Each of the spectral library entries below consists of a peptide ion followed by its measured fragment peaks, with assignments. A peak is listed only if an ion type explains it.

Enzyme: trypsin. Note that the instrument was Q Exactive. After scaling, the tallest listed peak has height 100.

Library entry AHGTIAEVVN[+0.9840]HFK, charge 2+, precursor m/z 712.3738
110.07 (21) (imm(H))
120.08 (5) (imm(F))
129.10 (6) (y(1)-H2O)
130.09 (2) (y(1)-NH3)
147.11 (6) (y(1))
157.13 (4) (internal IA-CO)
181.11 (25) (a(2))
185.13 (3) (internal IA)
195.09 (6) (internal HG)
209.10 (100) (b(2))
266.12 (5) (b(3))
285.13 (2) (internal HF)
294.18 (3) (y(2))
349.16 (4) (b(4)-H2O)
367.17 (10) (b(4))
400.16 (2) (internal N[+0.9840]HF)
413.23 (2) (y(3)-H2O)
431.24 (36) (y(3))
452.26 (3) (a(5))
462.24 (8) (b(5)-H2O)
480.26 (7) (b(5))
528.26 (6) (y(4)-H2O)
533.28 (2) (b(6)-H2O)
546.27 (20) (y(4))
551.29 (6) (b(6))
565.78 (2) (b(11)^2)
645.34 (6) (y(5))
667.84 (2) (y(12)-H2O^2)
676.85 (2) (y(12)^2)
680.34 (3) (b(7))
744.40 (3) (y(6))
779.40 (4) (b(8))
855.43 (2) (y(7)-H2O)
873.45 (5) (y(7))
878.47 (4) (b(9))
926.47 (5) (y(8)-H2O)
944.48 (13) (y(8))
993.50 (3) (b(10))
1039.56 (2) (y(9)-H2O)
1057.56 (7) (y(9))
1158.61 (4) (y(10))
1197.62 (11) (y(11)-H2O)
1215.63 (23) (y(11))
Estimated confidence: 99%

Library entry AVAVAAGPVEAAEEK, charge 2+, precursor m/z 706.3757
102.06 (6) (imm(E))
129.10 (13) (y(1)-H2O)
143.12 (74) (a(2))
147.11 (10) (y(1))
169.13 (7) (internal PV-CO)
171.11 (100) (b(2))
197.13 (18) (internal PV)
242.15 (69) (b(3))
313.19 (8) (internal AVAA)
313.22 (6) (a(4))
341.22 (10) (b(4))
384.26 (6) (a(5))
412.26 (15) (b(5))
476.23 (12) (y(4))
483.29 (5) (b(6))
547.27 (14) (y(5))
676.32 (5) (y(6))
872.43 (30) (y(8))
929.46 (70) (y(9))
1000.49 (49) (y(10))
1071.53 (59) (y(11))
1170.59 (10) (y(12))
1241.62 (9) (y(13))
Estimated confidence: 99%